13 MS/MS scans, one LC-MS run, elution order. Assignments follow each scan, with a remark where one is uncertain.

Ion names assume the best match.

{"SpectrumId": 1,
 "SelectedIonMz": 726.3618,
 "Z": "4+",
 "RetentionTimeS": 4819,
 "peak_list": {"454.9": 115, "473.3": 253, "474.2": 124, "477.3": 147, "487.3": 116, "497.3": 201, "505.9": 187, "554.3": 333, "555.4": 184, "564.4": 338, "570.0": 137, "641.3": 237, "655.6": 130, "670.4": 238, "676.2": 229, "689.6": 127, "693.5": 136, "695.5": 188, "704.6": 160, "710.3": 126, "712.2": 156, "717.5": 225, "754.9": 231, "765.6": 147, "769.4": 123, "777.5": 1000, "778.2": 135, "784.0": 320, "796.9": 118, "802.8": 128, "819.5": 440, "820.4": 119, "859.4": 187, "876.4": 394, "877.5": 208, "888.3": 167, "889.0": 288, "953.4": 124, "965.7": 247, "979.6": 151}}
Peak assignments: y5 at 497.3, y6 +G at 554.3, y7 +S at 641.3, y8 +A at 712.2, y9 +G at 769.4, y11 +PS at 953.4, y11²⁺ at 477.3, y12²⁺ +G at 505.9, y17²⁺ at 754.9, y22²⁺ at 965.7, b6 at 819.5, b7 +G at 876.4, b10²⁺ +PPG at 564.4, b6 isotope at 820.4, b7 isotope at 877.5
Best candidate: (+229.16)-GFSGLQGPPGPP(+15.99)GSPGEQGPSGASGPAGPR - very low, 15%; else (+229.16)-GFSGLQGPPGPPGSP(+15.99)GEQGPSGASGPAGPR - very low, 15%; else (+229.16)-GFSGLQGPP(+15.99)GPPGSPGEQGPSGASGPAGPR - very low, 5%

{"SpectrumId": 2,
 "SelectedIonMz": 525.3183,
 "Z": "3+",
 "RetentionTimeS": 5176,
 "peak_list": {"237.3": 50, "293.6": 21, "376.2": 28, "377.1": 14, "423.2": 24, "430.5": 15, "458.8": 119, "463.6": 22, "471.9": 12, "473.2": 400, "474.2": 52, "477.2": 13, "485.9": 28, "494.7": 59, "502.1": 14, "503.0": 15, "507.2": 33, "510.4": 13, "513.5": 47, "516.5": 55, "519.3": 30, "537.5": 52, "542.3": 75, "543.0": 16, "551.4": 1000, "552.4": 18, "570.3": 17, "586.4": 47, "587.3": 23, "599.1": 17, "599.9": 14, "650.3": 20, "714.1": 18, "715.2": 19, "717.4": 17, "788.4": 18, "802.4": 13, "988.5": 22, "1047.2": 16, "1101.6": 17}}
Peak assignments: y1 +K(+229.16) at 376.2, y2 +P at 473.2, y2²⁺ at 237.3, y3 +L at 586.4, y3²⁺ at 293.6, y5 +SE at 802.4, y6²⁺ +L at 458.8, b6 at 988.5, b6²⁺ at 494.7, b7 +L at 1101.6, b7²⁺ at 551.4, b6-H2O²⁺ at 485.9, b7-H2O²⁺ at 542.3, parent-H2O³⁺ at 519.3, y2 isotope at 474.2, y3 isotope at 587.3
Best candidate: K(+229.16)WDLSELPK(+229.16) - moderate, 80%; else (+229.16)-KWDLSELPK(+229.16) - very low, 10%
From protein: Probable ATP-dependent RNA helicase DDX17 (DDX17, Q92841); Position in protein: 121-129; Organism: Homo sapiens

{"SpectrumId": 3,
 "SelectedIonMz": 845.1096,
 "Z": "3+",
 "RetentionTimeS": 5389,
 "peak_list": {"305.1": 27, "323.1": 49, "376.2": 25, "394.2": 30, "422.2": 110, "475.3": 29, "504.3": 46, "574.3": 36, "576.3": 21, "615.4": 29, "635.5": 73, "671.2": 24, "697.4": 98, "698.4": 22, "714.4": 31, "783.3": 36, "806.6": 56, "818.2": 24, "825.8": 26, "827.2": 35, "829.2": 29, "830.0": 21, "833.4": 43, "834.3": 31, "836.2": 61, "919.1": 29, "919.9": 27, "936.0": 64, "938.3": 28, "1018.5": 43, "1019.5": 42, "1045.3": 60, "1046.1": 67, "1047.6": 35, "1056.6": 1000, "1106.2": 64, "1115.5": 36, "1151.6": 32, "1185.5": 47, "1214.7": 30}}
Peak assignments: y1 +K(+229.16) at 376.2, y10 at 1151.6, y16²⁺ at 936.0, y19²⁺ +PGS at 1056.6, y20²⁺ +V at 1106.2, b3 +GQH at 323.1, b4 +V at 422.2, b3-H2O at 305.1, b10-NH3 at 1018.5
Best candidate: GQHVPGSPFQFTVGPLGEGGAHK(+229.16) - high, 90%
Modifications: a TMT 6/10/11-plex tag on K23; Backbone bonds with an ion: 5 of 22; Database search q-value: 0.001

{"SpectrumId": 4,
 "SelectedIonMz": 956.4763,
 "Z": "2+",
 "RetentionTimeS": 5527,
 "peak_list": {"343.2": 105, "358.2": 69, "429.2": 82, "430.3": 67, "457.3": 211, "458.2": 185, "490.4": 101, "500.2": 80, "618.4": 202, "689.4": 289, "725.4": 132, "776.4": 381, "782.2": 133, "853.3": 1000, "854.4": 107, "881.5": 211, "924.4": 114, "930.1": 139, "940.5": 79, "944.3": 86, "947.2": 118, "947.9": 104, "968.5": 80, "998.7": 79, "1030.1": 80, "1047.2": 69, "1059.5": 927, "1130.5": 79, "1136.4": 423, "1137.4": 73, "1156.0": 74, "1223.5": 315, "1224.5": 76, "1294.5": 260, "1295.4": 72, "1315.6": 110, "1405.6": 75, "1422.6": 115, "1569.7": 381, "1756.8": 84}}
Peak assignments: y5 at 725.4, y6 +G at 782.2, y7 +A at 853.3, y8 +D at 968.5, y10 +PA at 1136.4, y11 +S at 1223.5, y12 +A at 1294.5, y13 +Q at 1422.6, y14 +F at 1569.7, b1 +(+229.16)-I at 343.2, b2 +F at 490.4, b3 +Q at 618.4, b4 +A at 689.4, b5 +S at 776.4, b8 +PAD at 1059.5, b9 +A at 1130.5, b11 +GQ at 1315.6, y13-NH3 at 1405.6, parent-H2O²⁺ at 947.2, y7 isotope at 854.4, y10 isotope at 1137.4, y11 isotope at 1224.5, y12 isotope at 1295.4
Best candidate: (+229.16)-IFQASPADAGQYVC(+57.02)R - high, 90%
Modifications: a TMT 6/10/11-plex tag on the N-terminus and carbamidomethylation on C14; Backbone bonds with an ion: 10 of 14; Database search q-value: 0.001; From protein: Basement membrane-specific heparan sulfate proteoglycan core protein (HSPG2, P98160); Position in protein: 2298-2312; Organism: Homo sapiens

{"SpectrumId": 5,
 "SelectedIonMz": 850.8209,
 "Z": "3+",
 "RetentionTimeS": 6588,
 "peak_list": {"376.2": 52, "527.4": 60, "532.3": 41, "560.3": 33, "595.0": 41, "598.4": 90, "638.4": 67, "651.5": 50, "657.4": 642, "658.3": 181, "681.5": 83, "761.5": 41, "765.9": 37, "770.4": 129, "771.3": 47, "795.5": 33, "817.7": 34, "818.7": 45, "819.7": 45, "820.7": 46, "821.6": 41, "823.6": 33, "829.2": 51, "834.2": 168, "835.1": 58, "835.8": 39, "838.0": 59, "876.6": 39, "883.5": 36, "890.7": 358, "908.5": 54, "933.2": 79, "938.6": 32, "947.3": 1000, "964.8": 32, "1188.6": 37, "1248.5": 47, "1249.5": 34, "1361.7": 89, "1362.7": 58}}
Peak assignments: y1 +K(+229.16) at 376.2, y3 +PS at 560.3, y4 +P at 657.4, y5 +L at 770.4, y6 +L at 883.5, y9 +PAH at 1188.6, y9²⁺ at 595.0, y10²⁺ +L at 651.5, b5 at 795.5, b6 +L at 908.5, b9 +PNE at 1248.5, b10 +L at 1361.7, b10²⁺ at 681.5, b12²⁺ +PA at 765.9, b13²⁺ +H at 834.2, b14²⁺ +L at 890.7, b15²⁺ +L at 947.3, a4 at 638.4, y4 isotope at 658.3, y5 isotope at 771.3, b9 isotope at 1249.5, b10 isotope at 1362.7
Best candidate: (+229.16)-LEGHELPNELPAHLLPPSK(+229.16) at M+1 - very high, 98%
Modifications: a TMT 6/10/11-plex tag on the N-terminus and a TMT 6/10/11-plex tag on K19; Backbone bonds with an ion: 10 of 18; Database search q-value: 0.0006; From protein: EH domain-containing protein 3 (EHD3, Q9NZN3); Position in protein: 512-530; Organism: Homo sapiens

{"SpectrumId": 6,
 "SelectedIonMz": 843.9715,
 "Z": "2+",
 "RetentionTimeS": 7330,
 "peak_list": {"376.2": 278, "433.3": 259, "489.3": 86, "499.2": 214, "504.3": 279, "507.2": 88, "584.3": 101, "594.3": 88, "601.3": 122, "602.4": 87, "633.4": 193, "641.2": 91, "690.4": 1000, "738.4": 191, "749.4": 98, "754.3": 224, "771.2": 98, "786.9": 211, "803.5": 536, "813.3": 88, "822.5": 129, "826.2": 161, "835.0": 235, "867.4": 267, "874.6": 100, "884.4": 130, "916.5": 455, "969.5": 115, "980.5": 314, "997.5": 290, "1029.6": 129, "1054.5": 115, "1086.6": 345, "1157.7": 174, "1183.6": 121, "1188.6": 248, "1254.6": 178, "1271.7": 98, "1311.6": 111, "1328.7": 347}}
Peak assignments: y1 +K(+229.16) at 376.2, y2 +G at 433.3, y3 +A at 504.3, y4 +E at 633.4, y5 +G at 690.4, y6 +L at 803.5, y7 +L at 916.5, y8 +L at 1029.6, y9 +G at 1086.6, y10 +A at 1157.7, y11 +N at 1271.7, y12 +G at 1328.7, y13²⁺ +F at 738.4, y14²⁺ +P at 786.9, b6 at 601.3, b8 +GL at 771.2, b9 +L at 884.4, b10 +L at 997.5, b11 +G at 1054.5, b12 +E at 1183.6, b13 +A at 1254.6, b14 +G at 1311.6, b6-NH3 at 584.3, b7-NH3 at 641.2, b8-NH3 at 754.3, b9-NH3 at 867.4, b10-NH3 at 980.5, a10 at 969.5, parent-H2O²⁺ at 835.0
Best candidate: NPFGNAGLLLGEAGK(+229.16) - very high, 99%
Modifications: a TMT 6/10/11-plex tag on K15; Backbone bonds with an ion: 14 of 14; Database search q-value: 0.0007; From protein: Very long-chain specific acyl-CoA dehydrogenase, mitochondrial (ACADVL, P49748); Position in protein: 493-507; Organism: Homo sapiens

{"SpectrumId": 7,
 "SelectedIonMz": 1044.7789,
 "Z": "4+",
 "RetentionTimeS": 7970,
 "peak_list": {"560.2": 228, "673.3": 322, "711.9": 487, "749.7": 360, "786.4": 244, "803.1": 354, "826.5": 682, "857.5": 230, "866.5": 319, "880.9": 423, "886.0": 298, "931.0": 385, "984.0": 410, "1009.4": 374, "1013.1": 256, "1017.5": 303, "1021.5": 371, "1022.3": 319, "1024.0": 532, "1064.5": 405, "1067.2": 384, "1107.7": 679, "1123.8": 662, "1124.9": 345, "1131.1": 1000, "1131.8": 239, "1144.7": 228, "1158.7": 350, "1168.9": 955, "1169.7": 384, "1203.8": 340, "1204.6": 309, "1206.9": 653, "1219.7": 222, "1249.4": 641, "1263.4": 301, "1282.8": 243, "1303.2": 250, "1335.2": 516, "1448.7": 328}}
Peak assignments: y4 at 560.2, y5 +L at 673.3, y6 +L at 786.4, y7 +A at 857.5, y15²⁺ at 886.0, y22²⁺ at 1263.4, b12²⁺ at 826.5, b16²⁺ at 1017.5, b17²⁺ +V at 1067.2, b17³⁺ at 711.9, b18²⁺ +L at 1123.8, b18³⁺ at 749.7, b19²⁺ +C(+57.02) at 1203.8, b19³⁺ at 803.1, b24³⁺ at 984.0, b26³⁺ +LQ at 1064.5, b28³⁺ +EA at 1131.1, b29³⁺ +L at 1168.9
Best candidate: (+229.16)-K(+229.16)APDAGGC(+57.02)LHADPDLGVLC(+57.02)PTGC(+57.02)QLQEALLQQER - high, 90%
Modifications: a TMT 6/10/11-plex tag on the N-terminus, a TMT 6/10/11-plex tag on K1, carbamidomethylation on C8, carbamidomethylation on C19 and carbamidomethylation on C23; Backbone bonds with an ion: 11 of 33; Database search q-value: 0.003; From protein: Fibrinogen beta chain (FGB, P02675); Position in protein: 88-121; Organism: Homo sapiens

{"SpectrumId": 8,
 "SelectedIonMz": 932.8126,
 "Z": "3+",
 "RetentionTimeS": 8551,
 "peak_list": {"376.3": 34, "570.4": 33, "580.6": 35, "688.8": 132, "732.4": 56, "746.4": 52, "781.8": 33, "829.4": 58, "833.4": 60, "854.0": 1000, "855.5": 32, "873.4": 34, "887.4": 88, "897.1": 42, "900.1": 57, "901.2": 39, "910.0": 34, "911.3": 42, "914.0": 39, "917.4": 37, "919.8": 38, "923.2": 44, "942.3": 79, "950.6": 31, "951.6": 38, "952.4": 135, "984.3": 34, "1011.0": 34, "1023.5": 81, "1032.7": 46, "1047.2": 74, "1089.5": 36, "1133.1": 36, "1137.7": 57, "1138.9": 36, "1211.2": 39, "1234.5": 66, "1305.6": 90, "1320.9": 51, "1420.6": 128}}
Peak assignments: y1 +K(+229.16) at 376.3, y4 +LNE at 732.4, y6 +GY at 952.4, y7 +A at 1023.5, y10²⁺ +SEH at 688.8, y11²⁺ +N(+0.98) at 746.4, y12²⁺ +A at 781.8, y15²⁺ +LYE at 984.3, b3 +(+229.16)-NIL at 570.4, b5 +MQ at 829.4, b8 +LYE at 1234.5, b9 +A at 1305.6, b10 +N(+0.98) at 1420.6, b13²⁺ +SEH at 887.4, b15²⁺ +AG at 951.6, b17²⁺ +YL at 1089.5, b19²⁺ +NE at 1211.2, b14-H2O²⁺ at 914.0
Best candidate: (+229.16)-NILMQLYEAN(+0.98)SEHAGYLNEK(+229.16) - very high, 99%
Modifications: a TMT 6/10/11-plex tag on the N-terminus, deamidation on N10 and a TMT 6/10/11-plex tag on K20; Backbone bonds with an ion: 11 of 19; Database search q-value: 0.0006; From protein: SPARC-like protein 1 (SPARCL1, Q14515); Position in protein: 533-552; Organism: Homo sapiens

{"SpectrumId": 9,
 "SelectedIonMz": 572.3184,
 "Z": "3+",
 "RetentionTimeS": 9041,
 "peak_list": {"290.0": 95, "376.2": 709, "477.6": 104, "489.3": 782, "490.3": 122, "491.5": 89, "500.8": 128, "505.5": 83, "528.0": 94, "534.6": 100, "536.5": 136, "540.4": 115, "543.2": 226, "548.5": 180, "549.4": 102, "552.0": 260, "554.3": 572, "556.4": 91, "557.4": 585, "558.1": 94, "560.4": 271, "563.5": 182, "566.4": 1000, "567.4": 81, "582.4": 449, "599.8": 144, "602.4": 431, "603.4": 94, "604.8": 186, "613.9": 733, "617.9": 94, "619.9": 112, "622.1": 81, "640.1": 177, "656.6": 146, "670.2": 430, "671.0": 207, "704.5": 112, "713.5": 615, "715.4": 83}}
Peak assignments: y1 +K(+229.16) at 376.2, y2 +L at 489.3, y3 +L at 602.4, y4 +L at 715.4, y6²⁺ +HT at 477.6, y8²⁺ +PL at 582.4, y9²⁺ +D at 640.1, y10²⁺ +F at 713.5, b2 +C(+57.02)E at 290.0, b4 +FD at 552.0, b8²⁺ at 500.8, b9²⁺ +L at 557.4, b10²⁺ +L at 613.9, b11²⁺ +L at 670.2, parent-H2O³⁺ at 566.4, y2 isotope at 490.3, y3 isotope at 603.4
Best candidate: C(+57.02)EFDPLHTLLLK(+229.16) - very high, 99%
Modifications: carbamidomethylation on C1 and a TMT 6/10/11-plex tag on K12; Backbone bonds with an ion: 8 of 11; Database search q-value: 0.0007; From protein: Cordon-bleu protein-like 1 (COBLL1, Q53SF7); Position in protein: 180-191; Organism: Homo sapiens

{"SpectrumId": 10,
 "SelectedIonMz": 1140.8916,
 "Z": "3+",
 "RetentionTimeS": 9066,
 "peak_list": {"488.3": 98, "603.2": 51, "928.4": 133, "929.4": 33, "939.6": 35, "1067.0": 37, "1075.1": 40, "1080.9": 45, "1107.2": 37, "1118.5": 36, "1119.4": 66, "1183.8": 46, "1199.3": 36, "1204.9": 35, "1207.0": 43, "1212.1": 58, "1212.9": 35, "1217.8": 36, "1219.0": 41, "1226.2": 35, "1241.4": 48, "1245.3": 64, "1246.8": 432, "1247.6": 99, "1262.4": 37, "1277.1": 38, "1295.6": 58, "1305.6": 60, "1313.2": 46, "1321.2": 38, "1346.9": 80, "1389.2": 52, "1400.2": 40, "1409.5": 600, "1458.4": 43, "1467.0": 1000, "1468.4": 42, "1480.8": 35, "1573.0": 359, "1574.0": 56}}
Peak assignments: y4 at 488.3, y5 +D at 603.2, y8 +PLD at 928.4, y24²⁺ at 1241.4, y25²⁺ +C(+57.02) at 1321.2, b5 at 939.6, b21²⁺ at 1246.8, b24²⁺ +PLD at 1409.5, b25²⁺ +D at 1467.0, b24-H2O²⁺ at 1400.2, b27²⁺ or y13 at 1573.0, y8 isotope at 929.4
Best candidate: (+229.16)-LLC(+57.02)YC(+57.02)PGGQAGGAQQGFLLRDPLDDPDTR at M+1 - low, 55%; else (+229.16)-LLC(+57.02)YC(+57.02)PGGQAGGAQ(+0.98)QGFLLRDPLDDPDTR - very low, 10%; else (+229.16)-LLC(+57.02)YC(+57.02)PGGQAGGAQQ(+0.98)GFLLRDPLDDPDTR - very low, 10%; else (+229.16)-LLC(+57.02)YC(+57.02)PGGQ(+0.98)AGGAQQGFLLRDPLDDPDTR - very low, 10%
From protein: UMP-CMP kinase 2, mitochondrial (CMPK2, Q5EBM0); Position in protein: 115-143; Organism: Homo sapiens

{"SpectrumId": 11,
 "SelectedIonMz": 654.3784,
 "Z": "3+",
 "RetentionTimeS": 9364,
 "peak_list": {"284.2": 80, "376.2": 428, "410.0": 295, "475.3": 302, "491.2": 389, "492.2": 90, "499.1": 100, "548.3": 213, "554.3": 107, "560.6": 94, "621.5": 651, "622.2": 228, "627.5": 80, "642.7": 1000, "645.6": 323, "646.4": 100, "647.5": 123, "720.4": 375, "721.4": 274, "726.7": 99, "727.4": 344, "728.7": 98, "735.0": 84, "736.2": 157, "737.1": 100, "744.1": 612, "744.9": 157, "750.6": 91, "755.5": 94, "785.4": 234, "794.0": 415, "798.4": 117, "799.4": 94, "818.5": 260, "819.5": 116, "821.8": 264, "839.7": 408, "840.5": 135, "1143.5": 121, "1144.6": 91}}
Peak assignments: y1 +K(+229.16) at 376.2, y2 +D at 491.2, y4 +TY at 755.5, y9²⁺ at 621.5, y13²⁺ at 839.7, b3 +AIV at 284.2, b7 at 720.4, b11²⁺ at 560.6, b14²⁺ +STY at 736.2, b13-H2O²⁺ at 645.6, y2 isotope at 492.2
Best candidate: AIVPILLDANVSTYDK(+229.16) - low, 55%; else (+229.16)-GIGELVSEEPFVVK(+229.16) - very low, 5%

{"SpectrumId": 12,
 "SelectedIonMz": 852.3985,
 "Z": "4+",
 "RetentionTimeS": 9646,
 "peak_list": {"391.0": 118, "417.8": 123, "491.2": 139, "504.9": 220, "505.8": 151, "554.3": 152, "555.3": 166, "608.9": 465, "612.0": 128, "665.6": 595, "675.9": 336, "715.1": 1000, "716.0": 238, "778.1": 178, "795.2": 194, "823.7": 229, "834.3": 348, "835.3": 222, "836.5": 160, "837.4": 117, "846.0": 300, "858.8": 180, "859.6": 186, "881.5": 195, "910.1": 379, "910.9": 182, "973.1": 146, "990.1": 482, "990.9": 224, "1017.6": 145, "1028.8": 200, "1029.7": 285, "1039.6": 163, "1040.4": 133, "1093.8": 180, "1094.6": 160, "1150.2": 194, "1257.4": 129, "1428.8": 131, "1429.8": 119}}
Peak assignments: y8 at 834.3, y8²⁺ at 417.8, y13²⁺ at 675.9, y17²⁺ at 846.0, y18²⁺ +A at 881.5, y19²⁺ +G at 910.1, y20²⁺ +C(+57.02) at 990.1, y21²⁺ +V at 1039.6, b9²⁺ at 608.9, b10²⁺ +L at 665.6, b11 +V at 1428.8, b11²⁺ at 715.1, y8 isotope at 835.3, b11 isotope at 1429.8
Best candidate: (+229.16)-TLSLTDINELVC(+57.02)GAPGDAPC(+57.02)ATSPC(+57.02)GGAGC(+57.02)R - high, 90%
Modifications: a TMT 6/10/11-plex tag on the N-terminus, carbamidomethylation on C12, carbamidomethylation on C20, carbamidomethylation on C25 and carbamidomethylation on C30; Backbone bonds with an ion: 8 of 30; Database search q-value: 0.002; From protein: Laminin subunit beta-2 (LAMB2, P55268); Position in protein: 1399-1429; Organism: Homo sapiens

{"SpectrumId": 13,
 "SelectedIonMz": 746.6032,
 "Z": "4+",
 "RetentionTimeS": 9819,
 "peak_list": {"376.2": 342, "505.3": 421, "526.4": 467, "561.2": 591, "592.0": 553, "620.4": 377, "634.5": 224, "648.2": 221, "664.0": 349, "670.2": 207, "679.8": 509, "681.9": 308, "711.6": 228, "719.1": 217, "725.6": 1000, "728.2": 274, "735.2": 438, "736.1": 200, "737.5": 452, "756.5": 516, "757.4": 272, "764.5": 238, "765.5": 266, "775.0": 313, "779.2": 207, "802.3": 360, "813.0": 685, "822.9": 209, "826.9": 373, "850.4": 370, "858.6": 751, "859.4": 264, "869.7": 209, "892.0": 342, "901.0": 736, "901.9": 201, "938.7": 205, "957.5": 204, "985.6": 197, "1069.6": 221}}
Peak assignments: y4 at 561.2, y5 +S at 648.2, y6 +S at 735.2, y7 +D at 850.4, y11²⁺ at 679.8, y16²⁺ at 901.0, y17²⁺ +L at 957.5, b7 at 1069.6, b12²⁺ at 756.5, b13²⁺ +I at 813.0, b16²⁺ +GQC(+57.02) at 985.6, y6 isotope at 736.1
Best candidate: (+229.16)-LDLTYSFLGSQGIGQC(+57.02)YDSSPC(+57.02)ER at M+1 - high, 90%
Modifications: a TMT 6/10/11-plex tag on the N-terminus, carbamidomethylation on C16 and carbamidomethylation on C22; Backbone bonds with an ion: 9 of 23; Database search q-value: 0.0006; From protein: Basement membrane-specific heparan sulfate proteoglycan core protein (HSPG2, P98160); Position in protein: 4087-4110; Organism: Homo sapiens

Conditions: This one is from Homo sapiens. The protease here was trypsin. The peptide ions were fragmented by CID; the mass spectrometer was Orbitrap Fusion. MS2 resolution: low (0.5 m/z tolerance).